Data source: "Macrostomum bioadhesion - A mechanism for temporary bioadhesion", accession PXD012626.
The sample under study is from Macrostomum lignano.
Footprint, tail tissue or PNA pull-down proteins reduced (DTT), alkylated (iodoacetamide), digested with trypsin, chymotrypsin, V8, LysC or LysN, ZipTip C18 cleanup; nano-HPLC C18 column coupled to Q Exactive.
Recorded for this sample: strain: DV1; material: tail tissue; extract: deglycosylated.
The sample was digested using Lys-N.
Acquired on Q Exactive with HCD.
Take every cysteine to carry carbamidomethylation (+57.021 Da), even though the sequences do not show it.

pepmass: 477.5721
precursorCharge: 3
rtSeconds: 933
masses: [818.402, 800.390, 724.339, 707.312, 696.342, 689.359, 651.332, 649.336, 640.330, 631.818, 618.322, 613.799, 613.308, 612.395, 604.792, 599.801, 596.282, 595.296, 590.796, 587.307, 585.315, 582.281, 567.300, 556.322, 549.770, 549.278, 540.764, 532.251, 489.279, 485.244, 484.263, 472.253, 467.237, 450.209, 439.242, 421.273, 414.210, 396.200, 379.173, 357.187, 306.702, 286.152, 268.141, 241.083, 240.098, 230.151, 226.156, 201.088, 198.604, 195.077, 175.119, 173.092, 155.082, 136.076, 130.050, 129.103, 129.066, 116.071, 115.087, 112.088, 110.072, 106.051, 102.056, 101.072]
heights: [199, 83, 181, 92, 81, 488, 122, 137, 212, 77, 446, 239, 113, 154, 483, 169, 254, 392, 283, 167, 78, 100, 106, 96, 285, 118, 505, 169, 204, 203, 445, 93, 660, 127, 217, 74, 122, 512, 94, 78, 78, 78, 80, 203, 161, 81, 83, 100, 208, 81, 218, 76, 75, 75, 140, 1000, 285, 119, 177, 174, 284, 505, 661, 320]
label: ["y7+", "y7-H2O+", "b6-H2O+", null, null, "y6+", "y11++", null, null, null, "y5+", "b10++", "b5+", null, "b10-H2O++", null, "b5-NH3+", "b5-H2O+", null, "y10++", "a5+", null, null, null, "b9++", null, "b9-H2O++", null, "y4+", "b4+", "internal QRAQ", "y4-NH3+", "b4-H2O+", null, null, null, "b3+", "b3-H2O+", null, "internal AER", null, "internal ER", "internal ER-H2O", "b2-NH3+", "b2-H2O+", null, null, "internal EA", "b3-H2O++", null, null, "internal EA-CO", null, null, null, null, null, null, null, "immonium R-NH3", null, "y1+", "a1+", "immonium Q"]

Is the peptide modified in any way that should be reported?
No reportable modification.

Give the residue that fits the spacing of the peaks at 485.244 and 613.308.
The distance between the peaks is 128.064, which fits the residue mass of glutamine (Q), 128.059.

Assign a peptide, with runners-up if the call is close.
EQRAQEAERQVS
Match confidence: confident

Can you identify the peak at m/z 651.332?
The ion y11++ gives the peak at m/z 651.332; it corresponds to the last 11 residues (QRAQEAERQVS), charge 2+.

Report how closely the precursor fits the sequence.
Computed m/z 477.5709, giving +2.4 ppm error.

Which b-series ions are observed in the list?
b3, b4, b5, b9 and b10.